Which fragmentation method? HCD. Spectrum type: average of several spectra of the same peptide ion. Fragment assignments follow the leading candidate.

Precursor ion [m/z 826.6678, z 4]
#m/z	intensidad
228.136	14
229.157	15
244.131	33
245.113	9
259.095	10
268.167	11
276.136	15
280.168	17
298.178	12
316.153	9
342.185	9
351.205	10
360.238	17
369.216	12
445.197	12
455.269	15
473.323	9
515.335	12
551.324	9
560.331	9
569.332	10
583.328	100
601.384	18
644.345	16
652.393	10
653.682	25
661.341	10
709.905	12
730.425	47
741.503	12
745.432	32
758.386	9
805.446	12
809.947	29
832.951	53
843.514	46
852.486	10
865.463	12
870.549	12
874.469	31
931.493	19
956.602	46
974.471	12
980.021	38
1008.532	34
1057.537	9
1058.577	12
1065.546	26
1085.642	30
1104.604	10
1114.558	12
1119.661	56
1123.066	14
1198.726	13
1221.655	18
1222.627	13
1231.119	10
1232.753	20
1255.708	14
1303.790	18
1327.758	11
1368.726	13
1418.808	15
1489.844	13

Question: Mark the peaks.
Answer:
y3	360.238
y4	473.323
y5	601.384
y6	730.425
y7	843.514
y8	956.602
y9	1119.661
y9++	560.331
y10	1232.753
y11	1303.790
y11++	652.393
y12	1418.808
y12++	709.905
y13	1489.844
y13++	745.432
y14++	809.947
y15++	874.469
y16++	931.493
y17++	980.021
y17+++	653.682
y18++	1008.532
y19++	1065.546
y20++	1123.066
b3	298.178
b6	569.332
y15-H2O++	865.463
y20-NH3++	1114.558
b3-H2O	280.168
b6-H2O	551.324
EE internal	259.095
PIG internal	268.167
FQ internal	276.136
PIGT internal	369.216
PIGTFQ internal	644.345

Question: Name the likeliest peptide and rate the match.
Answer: ISPIGTFQNTDNGPNEEADALYLIEQLGKR, 0.99